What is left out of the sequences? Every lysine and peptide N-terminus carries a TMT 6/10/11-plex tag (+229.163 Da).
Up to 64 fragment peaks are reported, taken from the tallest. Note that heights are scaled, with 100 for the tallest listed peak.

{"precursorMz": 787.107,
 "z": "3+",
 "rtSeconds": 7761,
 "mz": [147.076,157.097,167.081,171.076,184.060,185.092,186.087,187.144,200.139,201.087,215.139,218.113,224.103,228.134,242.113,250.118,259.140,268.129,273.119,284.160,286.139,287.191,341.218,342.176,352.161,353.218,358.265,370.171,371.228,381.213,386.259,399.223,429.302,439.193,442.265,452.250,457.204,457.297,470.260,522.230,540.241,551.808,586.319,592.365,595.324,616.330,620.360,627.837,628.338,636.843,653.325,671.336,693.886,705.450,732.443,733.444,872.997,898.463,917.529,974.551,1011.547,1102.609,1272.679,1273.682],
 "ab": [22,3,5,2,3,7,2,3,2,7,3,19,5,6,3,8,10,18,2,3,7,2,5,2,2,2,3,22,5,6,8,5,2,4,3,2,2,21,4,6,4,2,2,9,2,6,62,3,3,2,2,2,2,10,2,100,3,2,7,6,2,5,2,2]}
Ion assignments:
y1	147.076
internal PS-CO	157.097
internal PS-H2O	167.081
internal PS	185.092
internal GQ	186.087
internal TL-CO	187.144
internal LN-CO	200.139
y2-NH3	201.087
internal TL	215.139
y2	218.113
internal PSG-H2O	224.103
internal LN	228.134
internal PSG	242.113
internal PST-H2O	268.129
internal SGQ	273.119
internal PST	286.139
b1	287.191
internal LLN	341.218
a2	358.265
internal PSGQ	370.171
b2	386.259
internal LPST	399.223
a3	429.302
internal TLLN	442.265
internal PSGQS	457.204
b3	457.297
internal PSTIA	470.260
a4	592.365
y6	616.330
b4	620.360
a5	705.450
b5	733.444
b7	917.529
b8	974.551
b9	1102.609
b11-H2O	1272.679
b11-H2O iso1	1273.682
Proposed peptide: GVAYLPSGQSTLLNLPSTIAQ, 99%
PTMs: only the fixed ones; Chemical formula: C103[13C]4H176N25[15N]O33; Theoretical neutral mass: 2358.2998 Da; Cleavages seen: 11 of 20; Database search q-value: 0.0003; Protein: Prohibitin 1 (Phb1, P24156); Protein's organism: Drosophila melanogaster; Neutral mass: 2358.299 Da; Order not shown by the fragments: P6-S7, S10-L15, P16-I19

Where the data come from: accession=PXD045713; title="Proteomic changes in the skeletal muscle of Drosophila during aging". Sample: Drosophila melanogaster. The proteins had been digested by trypsin. The measurements used Orbitrap Fusion as the mass spectrometer and HCD for fragmentation.